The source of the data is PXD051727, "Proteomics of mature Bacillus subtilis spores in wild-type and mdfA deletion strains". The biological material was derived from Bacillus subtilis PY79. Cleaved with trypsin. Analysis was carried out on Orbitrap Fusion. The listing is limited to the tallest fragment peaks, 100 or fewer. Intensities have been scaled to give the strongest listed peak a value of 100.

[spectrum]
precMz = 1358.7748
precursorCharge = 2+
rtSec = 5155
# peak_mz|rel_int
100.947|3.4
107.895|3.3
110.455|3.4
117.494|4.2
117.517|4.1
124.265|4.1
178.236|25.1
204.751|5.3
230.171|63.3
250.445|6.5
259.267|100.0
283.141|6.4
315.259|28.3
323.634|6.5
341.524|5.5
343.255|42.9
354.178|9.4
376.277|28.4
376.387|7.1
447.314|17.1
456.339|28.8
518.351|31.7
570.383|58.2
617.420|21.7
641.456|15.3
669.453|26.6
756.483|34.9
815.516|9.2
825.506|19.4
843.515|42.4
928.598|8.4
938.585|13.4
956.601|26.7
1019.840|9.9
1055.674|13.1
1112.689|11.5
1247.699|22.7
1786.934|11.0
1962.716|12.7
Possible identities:
  (tmt)-IINVSSIVGVSGNPGQANYVAAK(tmt): 99%
Formula: C115[13C]8H204N30[15N]2O36
Calculated monoisotopic mass: 2715.5325 Da
Backbone bonds with an ion: 14 of 22
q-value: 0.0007
What each peak is: 230.171 cleaved tag | 283.141 PGQ internal | 315.259 a1 | 343.255 b1 | 354.178 PGQA internal | 376.277 y1 | 447.314 y2 | 456.339 b2 | 518.351 y3 | 570.383 b3 | 617.420 y4 | 641.456 a4 | 669.453 b4 | 756.483 b5 | 815.516 a6 | 825.506 b6-H2O | 843.515 b6 | 938.585 b7-H2O | 956.601 b7 | 1055.674 b8 | 1112.689 b9 | 1247.699 y10